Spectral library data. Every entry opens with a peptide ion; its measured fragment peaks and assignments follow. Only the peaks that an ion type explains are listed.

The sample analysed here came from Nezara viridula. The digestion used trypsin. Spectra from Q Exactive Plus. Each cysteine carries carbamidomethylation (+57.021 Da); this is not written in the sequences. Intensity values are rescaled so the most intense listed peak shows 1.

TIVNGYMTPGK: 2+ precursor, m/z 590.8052
187.144 [1.00] [a2] 215.139 [0.44] [b2] 301.186 [0.39] [y3] 966.469 [0.23] [y9] 867.401 [0.16] [y8] 753.359 [0.10] [y7] 402.235 [0.10] [y4] 86.097 [0.07] [immonium L/I]
533.274 [0.05] [y5] 949.444 [0.04] [y9-NH3] 204.134 [0.03] [y2] 147.113 [0.03] [y1] 335.134 [0.03] [internal NGY] 314.206 [0.03] [b3] 214.118 [0.03] [internal VN] 696.338 [0.03] [y6]
850.378 [0.03] [y8-NH3] 283.176 [0.02] [y3-H2O] 186.123 [0.02] [y2-H2O] 104.053 [0.02] [immonium M] 129.102 [0.02] [y1-H2O] 948.456 [0.02] [y9-H2O] 136.076 [0.02] [immonium Y] 84.081 [0.02] [immonium K-NH3]
271.140 [0.02] [internal VNG] 849.391 [0.01] [y8-H2O] 474.734 [0.01] [y9-H2O++] 515.265 [0.01] [y5-H2O]
Confidence: 99%

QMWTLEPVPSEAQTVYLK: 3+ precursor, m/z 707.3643
1135.597 [1.00] [y10] 568.303 [0.97] [y10++] 789.356 [0.55] [b6] 1038.543 [0.38] [y9] 951.504 [0.29] [y8] 771.348 [0.26] [b6-H2O] 169.133 [0.25] [internal PV-CO] 822.474 [0.19] [y7]
185.091 [0.17] [internal PS] 215.139 [0.16] [internal TL] 159.091 [0.15] [immonium W] 423.260 [0.14] [y3] 296.123 [0.14] [internal PSE-H2O] 530.207 [0.14] [b4-NH3] 147.112 [0.13] [y1] 623.373 [0.12] [y5]
197.128 [0.11] [internal PV] 1117.585 [0.11] [y10-H2O] 547.235 [0.11] [b4] 157.097 [0.11] [internal PS-CO] 260.196 [0.10] [y2] 446.182 [0.10] [b3] 985.478 [0.10] [b8] 751.432 [0.07] [y6]
314.134 [0.07] [internal PSE] 761.365 [0.07] [a6] 660.311 [0.06] [b5]
Confidence: 99%

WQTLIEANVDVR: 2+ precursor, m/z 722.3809
1129.618 [1.00] [y10] 159.091 [0.71] [immonium W] 802.403 [0.57] [y7] 274.187 [0.57] [y2] 915.487 [0.50] [y8] 298.118 [0.40] [b2-NH3] 315.144 [0.37] [b2] 1028.572 [0.36] [y9]
673.360 [0.31] [y6] 1240.651 [0.14] [y11-NH3] 416.192 [0.14] [b3] 398.181 [0.11] [b3-H2O] 602.327 [0.10] [y5] 175.119 [0.07] [y1] 287.149 [0.07] [a2] 511.265 [0.07] [b4-H2O]
399.168 [0.06] [b3-NH3] 101.071 [0.06] [immonium Q] 215.138 [0.06] [internal TL]
Confidence: 99%